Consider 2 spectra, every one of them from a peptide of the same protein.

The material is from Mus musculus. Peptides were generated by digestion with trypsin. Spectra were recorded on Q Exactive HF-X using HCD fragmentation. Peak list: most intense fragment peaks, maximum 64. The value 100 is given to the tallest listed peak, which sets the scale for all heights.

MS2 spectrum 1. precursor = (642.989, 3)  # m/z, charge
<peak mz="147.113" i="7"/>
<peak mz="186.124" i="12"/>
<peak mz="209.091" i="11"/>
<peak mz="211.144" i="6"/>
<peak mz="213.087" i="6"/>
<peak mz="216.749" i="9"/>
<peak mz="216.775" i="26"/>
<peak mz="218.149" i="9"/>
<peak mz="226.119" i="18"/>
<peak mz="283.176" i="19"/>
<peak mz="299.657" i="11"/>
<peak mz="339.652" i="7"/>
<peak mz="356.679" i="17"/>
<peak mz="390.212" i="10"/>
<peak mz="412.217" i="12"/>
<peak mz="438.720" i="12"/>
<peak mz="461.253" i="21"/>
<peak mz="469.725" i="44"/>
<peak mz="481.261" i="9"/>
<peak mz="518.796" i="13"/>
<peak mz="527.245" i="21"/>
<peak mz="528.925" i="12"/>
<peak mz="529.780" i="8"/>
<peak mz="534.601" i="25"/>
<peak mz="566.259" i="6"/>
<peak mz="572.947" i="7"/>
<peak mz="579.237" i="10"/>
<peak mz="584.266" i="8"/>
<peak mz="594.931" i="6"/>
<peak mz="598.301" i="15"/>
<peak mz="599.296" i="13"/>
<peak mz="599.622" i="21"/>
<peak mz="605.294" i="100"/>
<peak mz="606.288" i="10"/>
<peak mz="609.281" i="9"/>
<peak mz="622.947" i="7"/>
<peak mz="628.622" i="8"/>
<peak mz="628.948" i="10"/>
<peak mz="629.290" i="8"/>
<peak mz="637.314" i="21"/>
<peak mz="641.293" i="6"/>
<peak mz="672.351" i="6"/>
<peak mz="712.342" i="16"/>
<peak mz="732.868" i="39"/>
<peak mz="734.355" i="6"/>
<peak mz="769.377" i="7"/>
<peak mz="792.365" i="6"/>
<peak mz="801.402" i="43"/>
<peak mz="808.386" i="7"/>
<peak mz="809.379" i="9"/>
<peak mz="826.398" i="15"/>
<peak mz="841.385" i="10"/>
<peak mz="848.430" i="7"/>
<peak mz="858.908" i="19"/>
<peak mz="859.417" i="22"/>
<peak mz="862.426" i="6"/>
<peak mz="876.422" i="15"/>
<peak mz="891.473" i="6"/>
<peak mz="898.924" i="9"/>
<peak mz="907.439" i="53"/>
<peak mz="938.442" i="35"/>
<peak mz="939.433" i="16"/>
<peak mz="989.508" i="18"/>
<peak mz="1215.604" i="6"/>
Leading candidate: IPDHPRSSVPENHAQSR, probability 99%
Peak labels:
<peak mz="147.113" i="7"/> [none]
<peak mz="186.124" i="12"/> [none]
<peak mz="209.091" i="11"/> [none]
<peak mz="211.144" i="6"/> [b2]
<peak mz="213.087" i="6"/> [int. PD]
<peak mz="216.749" i="9"/> [none]
<peak mz="216.775" i="26"/> [none]
<peak mz="218.149" i="9"/> [none]
<peak mz="226.119" i="18"/> [none]
<peak mz="283.176" i="19"/> [none]
<peak mz="299.657" i="11"/> [y5++]
<peak mz="339.652" i="7"/> [none]
<peak mz="356.679" i="17"/> [y6++]
<peak mz="390.212" i="10"/> [y3]
<peak mz="412.217" i="12"/> [none]
<peak mz="438.720" i="12"/> [none]
<peak mz="461.253" i="21"/> [y4]
<peak mz="469.725" i="44"/> [y8++]
<peak mz="481.261" i="9"/> [none]
<peak mz="518.796" i="13"/> [none]
<peak mz="527.245" i="21"/> [none]
<peak mz="528.925" i="12"/> [none]
<peak mz="529.780" i="8"/> [none]
<peak mz="534.601" i="25"/> [y14+++]
<peak mz="566.259" i="6"/> [none]
<peak mz="572.947" i="7"/> [none]
<peak mz="579.237" i="10"/> [none]
<peak mz="584.266" i="8"/> [none]
<peak mz="594.931" i="6"/> [none]
<peak mz="598.301" i="15"/> [y5]
<peak mz="599.296" i="13"/> [b11-H2O++]
<peak mz="599.622" i="21"/> [none]
<peak mz="605.294" i="100"/> [y16+++]
<peak mz="606.288" i="10"/> [y11++]
<peak mz="609.281" i="9"/> [none]
<peak mz="622.947" i="7"/> [none]
<peak mz="628.622" i="8"/> [none]
<peak mz="628.948" i="10"/> [none]
<peak mz="629.290" i="8"/> [none]
<peak mz="637.314" i="21"/> [parent-NH3+++]
<peak mz="641.293" i="6"/> [none]
<peak mz="672.351" i="6"/> [none]
<peak mz="712.342" i="16"/> [y6]
<peak mz="732.868" i="39"/> [y13++]
<peak mz="734.355" i="6"/> [none]
<peak mz="769.377" i="7"/> [b14++]
<peak mz="792.365" i="6"/> [none]
<peak mz="801.402" i="43"/> [y14++]
<peak mz="808.386" i="7"/> [none]
<peak mz="809.379" i="9"/> [none]
<peak mz="826.398" i="15"/> [none]
<peak mz="841.385" i="10"/> [y7]
<peak mz="848.430" i="7"/> [none]
<peak mz="858.908" i="19"/> [y15++]
<peak mz="859.417" i="22"/> [y15++ 13C]
<peak mz="862.426" i="6"/> [none]
<peak mz="876.422" i="15"/> [none]
<peak mz="891.473" i="6"/> [none]
<peak mz="898.924" i="9"/> [y16-NH3++]
<peak mz="907.439" i="53"/> [y16++]
<peak mz="938.442" i="35"/> [y8]
<peak mz="939.433" i="16"/> [none]
<peak mz="989.508" i="18"/> [b9]
<peak mz="1215.604" i="6"/> [b11]

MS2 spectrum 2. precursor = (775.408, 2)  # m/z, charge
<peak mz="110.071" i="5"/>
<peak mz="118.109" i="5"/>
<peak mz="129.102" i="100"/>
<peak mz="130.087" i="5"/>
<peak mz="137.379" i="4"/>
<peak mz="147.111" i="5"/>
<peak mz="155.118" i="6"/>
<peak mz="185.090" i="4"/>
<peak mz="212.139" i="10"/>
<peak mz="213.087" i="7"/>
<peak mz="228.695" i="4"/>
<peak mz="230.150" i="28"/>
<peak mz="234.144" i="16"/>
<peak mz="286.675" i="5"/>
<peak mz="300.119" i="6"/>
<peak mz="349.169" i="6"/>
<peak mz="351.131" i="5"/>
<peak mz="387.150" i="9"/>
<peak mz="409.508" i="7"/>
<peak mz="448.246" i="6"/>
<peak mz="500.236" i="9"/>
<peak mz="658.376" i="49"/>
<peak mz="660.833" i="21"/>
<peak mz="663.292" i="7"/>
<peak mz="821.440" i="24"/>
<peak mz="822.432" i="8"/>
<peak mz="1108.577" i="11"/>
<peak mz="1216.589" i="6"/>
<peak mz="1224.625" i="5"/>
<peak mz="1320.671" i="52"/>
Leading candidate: TKPDSSIYPLVDSK, probability 99%
Peak labels:
<peak mz="110.071" i="5"/> [none]
<peak mz="118.109" i="5"/> [none]
<peak mz="129.102" i="100"/> [y1-H2O]
<peak mz="130.087" i="5"/> [y1-NH3]
<peak mz="137.379" i="4"/> [none]
<peak mz="147.111" i="5"/> [y1]
<peak mz="155.118" i="6"/> [none]
<peak mz="185.090" i="4"/> [int. PD-CO]
<peak mz="212.139" i="10"/> [b2-H2O]
<peak mz="213.087" i="7"/> [int. PD]
<peak mz="228.695" i="4"/> [none]
<peak mz="230.150" i="28"/> [b2]
<peak mz="234.144" i="16"/> [y2]
<peak mz="286.675" i="5"/> [none]
<peak mz="300.119" i="6"/> [int. PDS]
<peak mz="349.169" i="6"/> [y3]
<peak mz="351.131" i="5"/> [none]
<peak mz="387.150" i="9"/> [int. PDSS]
<peak mz="409.508" i="7"/> [none]
<peak mz="448.246" i="6"/> [y4]
<peak mz="500.236" i="9"/> [int. PDSSI]
<peak mz="658.376" i="49"/> [y6]
<peak mz="660.833" i="21"/> [y12++]
<peak mz="663.292" i="7"/> [int. PDSSIY]
<peak mz="821.440" i="24"/> [y7]
<peak mz="822.432" i="8"/> [none]
<peak mz="1108.577" i="11"/> [y10]
<peak mz="1216.589" i="6"/> [none]
<peak mz="1224.625" i="5"/> [none]
<peak mz="1320.671" i="52"/> [y12]

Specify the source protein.
Serine/arginine repetitive matrix protein 2 (Srrm2, Q8BTI8).